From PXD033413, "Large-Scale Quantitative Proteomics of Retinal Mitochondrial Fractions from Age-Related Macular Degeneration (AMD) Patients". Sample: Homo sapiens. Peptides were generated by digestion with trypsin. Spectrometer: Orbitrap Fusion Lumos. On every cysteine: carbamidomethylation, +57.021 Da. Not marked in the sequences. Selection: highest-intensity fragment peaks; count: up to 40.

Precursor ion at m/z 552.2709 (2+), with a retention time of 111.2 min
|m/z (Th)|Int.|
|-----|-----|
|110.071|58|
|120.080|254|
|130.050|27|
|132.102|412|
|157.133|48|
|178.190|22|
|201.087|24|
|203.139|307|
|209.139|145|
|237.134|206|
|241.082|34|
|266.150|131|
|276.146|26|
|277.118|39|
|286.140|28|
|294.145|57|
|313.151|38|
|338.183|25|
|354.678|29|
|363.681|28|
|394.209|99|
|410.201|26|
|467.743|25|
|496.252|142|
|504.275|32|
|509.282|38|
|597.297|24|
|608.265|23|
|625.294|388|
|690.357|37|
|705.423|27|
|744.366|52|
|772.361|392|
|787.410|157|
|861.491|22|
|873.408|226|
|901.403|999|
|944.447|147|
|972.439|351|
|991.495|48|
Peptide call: [Gln->pyro-Glu]-QRIDEFEAL
ID confidence: 99%
Mods: cyclisation to pyroglutamate on the N-terminus
Monoisotopic mass: 1102.5295 Da
Share of listed intensity explained: 74%
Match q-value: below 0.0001
Protein's organism: Homo sapiens
Residues whose order the peaks leave open: Q1-D4
Identified fragments:
y1	132.102
y2	203.139
b4	496.252
b5	625.294
b5++	313.151
b6	772.361
b7	901.403
b8	972.439
b5-NH3	608.265
a5	597.297
a6	744.366
a7	873.408
a8	944.447
int. EA	201.087
int. EF	277.118
immonium F	120.080